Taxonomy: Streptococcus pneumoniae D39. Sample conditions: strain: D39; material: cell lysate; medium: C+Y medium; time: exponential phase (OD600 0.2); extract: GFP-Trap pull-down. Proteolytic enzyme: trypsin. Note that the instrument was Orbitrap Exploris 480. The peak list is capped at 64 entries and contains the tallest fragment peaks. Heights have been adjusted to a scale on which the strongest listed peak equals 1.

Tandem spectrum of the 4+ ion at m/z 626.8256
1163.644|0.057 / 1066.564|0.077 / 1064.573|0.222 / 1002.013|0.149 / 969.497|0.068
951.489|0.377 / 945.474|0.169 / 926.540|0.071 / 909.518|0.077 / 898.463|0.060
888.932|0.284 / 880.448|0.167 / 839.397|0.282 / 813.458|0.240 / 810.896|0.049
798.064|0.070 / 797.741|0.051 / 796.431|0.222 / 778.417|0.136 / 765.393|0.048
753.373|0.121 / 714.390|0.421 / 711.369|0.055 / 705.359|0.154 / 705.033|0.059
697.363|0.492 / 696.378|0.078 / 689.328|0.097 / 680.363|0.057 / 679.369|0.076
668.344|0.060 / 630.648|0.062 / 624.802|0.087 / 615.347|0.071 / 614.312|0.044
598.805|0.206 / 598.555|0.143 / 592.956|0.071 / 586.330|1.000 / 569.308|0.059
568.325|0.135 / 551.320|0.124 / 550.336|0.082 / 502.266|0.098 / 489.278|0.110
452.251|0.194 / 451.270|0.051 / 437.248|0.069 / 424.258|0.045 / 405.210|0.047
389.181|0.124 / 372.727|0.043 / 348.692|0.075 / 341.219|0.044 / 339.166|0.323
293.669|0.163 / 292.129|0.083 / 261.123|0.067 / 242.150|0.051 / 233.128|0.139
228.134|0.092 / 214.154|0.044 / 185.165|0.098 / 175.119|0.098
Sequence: IPYQLIVGDKEMEDETVNVRR
ID confidence: almost certain, 99%
Could also be: none
Mods: none; Mass error: -0.3 ppm; Cleavages seen: 13 of 20; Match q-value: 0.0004; Protein: Threonine--tRNA ligase (thrS, Q04JD7); Taxon: Streptococcus pneumoniae; Measured neutral mass: 2503.273 Da
Peak assignments:
175.119 → y1
372.727 → y6 2+
437.248 → y7 2+
624.802 → y10 2+
689.328 → y11 2+
753.373 → y12 2+
810.896 → y13 2+
839.397 → y14 2+
888.932 → y15 2+
592.956 → y15 3+
945.474 → y16 2+
630.648 → y16 3+
1002.013 → y17 2+
668.344 → y17 3+
765.393 → y19 3+
797.741 → y20 3+
598.555 → y20 4+
502.266 → b4
615.347 → b5
389.181 → int. PYQ
598.805 → y20 4+ M+1